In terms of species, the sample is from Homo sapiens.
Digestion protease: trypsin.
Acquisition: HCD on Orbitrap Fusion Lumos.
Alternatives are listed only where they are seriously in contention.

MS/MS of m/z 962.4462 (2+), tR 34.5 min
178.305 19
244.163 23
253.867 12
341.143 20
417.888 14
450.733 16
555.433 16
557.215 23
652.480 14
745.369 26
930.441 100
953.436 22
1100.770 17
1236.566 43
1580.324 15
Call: [Acetyl]-AASSSEISEM[Oxidation]KGVEESPK
Posterior probability: 60%
Annotation:
178.305 19 ?
244.163 23 y2
253.867 12 ?
341.143 20 b4-H2O
417.888 14 ?
450.733 16 ?
555.433 16 ?
557.215 23 b6-H2O
652.480 14 ?
745.369 26 y7
930.441 100 parent-CH4SO++
953.436 22 parent-H2O++
1100.770 17 ?
1236.566 43 b12
1580.324 15 ?